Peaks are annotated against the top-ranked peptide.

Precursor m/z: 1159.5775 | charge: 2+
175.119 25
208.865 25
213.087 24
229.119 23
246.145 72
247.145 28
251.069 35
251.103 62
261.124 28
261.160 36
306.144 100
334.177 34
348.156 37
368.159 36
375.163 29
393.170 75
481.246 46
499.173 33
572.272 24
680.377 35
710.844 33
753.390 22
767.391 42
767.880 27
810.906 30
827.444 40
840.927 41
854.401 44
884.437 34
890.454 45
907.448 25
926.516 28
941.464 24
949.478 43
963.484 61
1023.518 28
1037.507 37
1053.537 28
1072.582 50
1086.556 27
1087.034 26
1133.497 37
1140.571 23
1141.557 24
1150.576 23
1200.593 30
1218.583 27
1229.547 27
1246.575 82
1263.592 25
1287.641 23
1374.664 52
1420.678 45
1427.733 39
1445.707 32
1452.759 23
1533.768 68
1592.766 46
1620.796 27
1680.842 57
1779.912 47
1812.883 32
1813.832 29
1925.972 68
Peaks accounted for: {"y2 +VQ": 246.145, "y9": 1072.582, "b3 +AAY": 306.144, "b4 +S": 393.170, "b11": 1133.497, "b12 +I": 1246.575, "b13 +K": 1374.664, "b14 +A": 1445.707, "b15 +F": 1592.766, "b17 +GY": 1812.883, "b18 +I": 1925.972, "b18(2+)": 963.484, "b20(2+) +FV": 1086.556, "y2-NH3": 229.119, "b4-H2O": 375.163, "b12-NH3": 1229.547, "a12": 1218.583, "parent-H2O(2+)": 1150.576, "int(GYI)": 334.177, "int(YSP)": 348.156, "int(FGY)": 368.159, "int(FGYI)": 481.246}
Rank 1: AAYSPDNGDKNIKAFGYIFVQ
Match probability: 99%
Mods: none
Calculated monoisotopic mass: 2317.1379 Da
Mass error: +1.1 ppm
Intensity explained: 42%
Bond coverage: 11 of 20
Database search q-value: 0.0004
Observed mass: 2317.140 Da
Order not fixed by the main ion series: A1-Y3, P5-N11, G16-Y17

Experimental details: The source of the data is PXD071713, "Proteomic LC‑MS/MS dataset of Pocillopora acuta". Sample source (organism): Pocillopora acuta. Enzyme used for proteolysis: trypsin. Instrument and fragmentation method: Q Exactive HF, HCD.